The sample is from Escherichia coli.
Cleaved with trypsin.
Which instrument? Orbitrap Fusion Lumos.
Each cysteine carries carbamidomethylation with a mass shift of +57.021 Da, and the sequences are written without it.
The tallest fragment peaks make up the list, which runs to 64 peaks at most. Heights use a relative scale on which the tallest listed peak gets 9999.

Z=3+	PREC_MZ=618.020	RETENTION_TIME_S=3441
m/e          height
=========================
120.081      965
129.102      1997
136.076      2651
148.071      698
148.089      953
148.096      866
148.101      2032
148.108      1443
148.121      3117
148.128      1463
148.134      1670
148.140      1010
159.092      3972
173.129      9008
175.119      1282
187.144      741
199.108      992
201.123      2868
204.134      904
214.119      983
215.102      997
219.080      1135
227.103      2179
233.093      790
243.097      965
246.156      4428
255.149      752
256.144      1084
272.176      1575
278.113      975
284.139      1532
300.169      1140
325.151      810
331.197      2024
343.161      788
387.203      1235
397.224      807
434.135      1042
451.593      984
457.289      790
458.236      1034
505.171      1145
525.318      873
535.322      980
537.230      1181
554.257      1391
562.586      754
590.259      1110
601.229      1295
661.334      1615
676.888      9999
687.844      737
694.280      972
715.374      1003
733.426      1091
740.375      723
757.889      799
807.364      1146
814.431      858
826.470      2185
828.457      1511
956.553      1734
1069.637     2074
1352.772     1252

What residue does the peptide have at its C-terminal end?
Arginine, i.e. R.

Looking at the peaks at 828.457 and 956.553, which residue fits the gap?
Measured gap 128.096 versus residue mass 128.095: a match to lysine (K).

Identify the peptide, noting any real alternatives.
1) TVWLPWIKLEKPDAR [0.99]

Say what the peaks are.
159.092 -> Imm-W, 173.129 -> a(2), 175.119 -> y(1), 201.123 -> b(2), 246.156 -> y(2), 256.144 -> PW-CO internal, 272.176 -> WL-CO internal, 284.139 -> PW internal, 300.169 -> WL internal, 387.203 -> b(3), 397.224 -> WLP internal, 458.236 -> y(4), 525.318 -> PWIK internal, 535.322 -> y(9)^2, 676.888 -> y(11)^2, 715.374 -> y(6), 733.426 -> y(12)^2, 826.470 -> y(13)^2, 828.457 -> y(7), 956.553 -> y(8), 1069.637 -> y(9), 1352.772 -> y(11)